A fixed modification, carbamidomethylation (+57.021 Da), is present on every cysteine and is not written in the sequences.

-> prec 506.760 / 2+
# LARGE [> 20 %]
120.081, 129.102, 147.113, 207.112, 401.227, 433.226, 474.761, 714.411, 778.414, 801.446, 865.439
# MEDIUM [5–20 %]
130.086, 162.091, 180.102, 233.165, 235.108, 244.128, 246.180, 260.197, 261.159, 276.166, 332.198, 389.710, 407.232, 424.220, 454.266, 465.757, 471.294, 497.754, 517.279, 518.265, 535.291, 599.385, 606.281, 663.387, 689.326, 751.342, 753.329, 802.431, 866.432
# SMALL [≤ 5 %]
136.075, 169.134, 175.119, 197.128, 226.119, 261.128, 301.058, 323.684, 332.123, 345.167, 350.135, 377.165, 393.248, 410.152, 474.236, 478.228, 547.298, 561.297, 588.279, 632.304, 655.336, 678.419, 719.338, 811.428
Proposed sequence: FSDKQM[+15.9949]IK [99%]
Molecular formula: C44H73N11O14S
Monoisotopic mass: 1011.5059 Da
Intensity explained: 79%
Bond coverage: 7 of 7
From protein: DNA replication licensing factor MCM4 (MCM4, P33991)
Residues: 346-353
Marked peaks: 147.113: y1 +K, 260.197: y2 +I, 407.232: y3 +M[+15.9949], 535.291: y4 +Q, 663.387: y5 +K, 332.198: y5++, 778.414: y6 +D, 389.710: y6++, 865.439: y7 +S, 433.226: y7++, 235.108: b2 +FS, 350.135: b3 +D, 478.228: b4 +K, 753.329: b6 +QM[+15.9949], 377.165: b6++, 129.102: y1-H2O, 130.086: y1-NH3, 471.294: y4-CH4SO, 517.279: y4-H2O, 518.265: y4-NH3, 599.385: y5-CH4SO, 323.684: y5-NH3++, 714.411: y6-CH4SO, 801.446: y7-CH4SO, 401.227: y7-CH4SO++, 424.220: y7-H2O++, 332.123: b3-H2O, 588.279: b5-H2O, 689.326: b6-CH4SO, 207.112: a2, 474.761: prec-CH4SO++, 497.754: prec-H2O++, 244.128: int DK, 261.128: int M[+15.9949]I, 120.081: imm. F

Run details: The sample originates from Homo sapiens. Fragmentation mode: HCD.